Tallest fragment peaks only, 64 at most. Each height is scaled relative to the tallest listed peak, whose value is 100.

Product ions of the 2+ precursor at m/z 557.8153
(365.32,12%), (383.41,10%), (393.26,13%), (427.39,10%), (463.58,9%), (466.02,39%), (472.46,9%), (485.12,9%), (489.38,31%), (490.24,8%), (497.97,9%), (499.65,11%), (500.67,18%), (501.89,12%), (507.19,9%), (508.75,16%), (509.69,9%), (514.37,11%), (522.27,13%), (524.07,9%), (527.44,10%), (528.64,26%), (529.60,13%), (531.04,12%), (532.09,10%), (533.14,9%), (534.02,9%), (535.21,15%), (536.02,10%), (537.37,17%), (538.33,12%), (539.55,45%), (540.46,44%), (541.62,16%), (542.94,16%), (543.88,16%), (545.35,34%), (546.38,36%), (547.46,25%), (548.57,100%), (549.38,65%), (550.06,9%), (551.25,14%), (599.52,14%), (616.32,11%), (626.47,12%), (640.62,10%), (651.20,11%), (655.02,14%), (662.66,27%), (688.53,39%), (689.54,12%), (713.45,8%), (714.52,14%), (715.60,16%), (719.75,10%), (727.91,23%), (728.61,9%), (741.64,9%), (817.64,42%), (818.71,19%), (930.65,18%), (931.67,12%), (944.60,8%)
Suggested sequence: IAIEQAGGTVR - 0.90
Modified residues: none; Molecular formula: C47H83N15O16; Mass error: +1.6 ppm; Bonds covered: 4 of 10; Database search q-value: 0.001; Source protein: Large ribosomal subunit protein uL15/eL18 domain-containing protein (SELMODRAFT_71388, D8QQL4); Organism: Selaginella moellendorffii; Neutral mass: 1113.616 Da
What each peak is: 427.39 = b4, 466.02 = y9^2, 489.38 = y5, 490.24 = y5 iso1, 537.37 = b5-H2O, 548.57 = parent-H2O^2, 626.47 = b6, 688.53 = y7, 689.54 = y7 iso1, 817.64 = y8, 818.71 = y8 iso1, 930.65 = y9, 931.67 = y9 iso1

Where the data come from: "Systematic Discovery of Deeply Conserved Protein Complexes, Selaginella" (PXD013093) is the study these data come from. Taxon: Selaginella moellendorffii. Recorded for this sample: run type: fraction series; material: green tissue; extract: native protein extract, size exclusion chromatography; fraction: SEC fraction 04. The digestion used trypsin. The measurements were made on Orbitrap Fusion Lumos. Fragment m/z values are accurate only to about 0.5.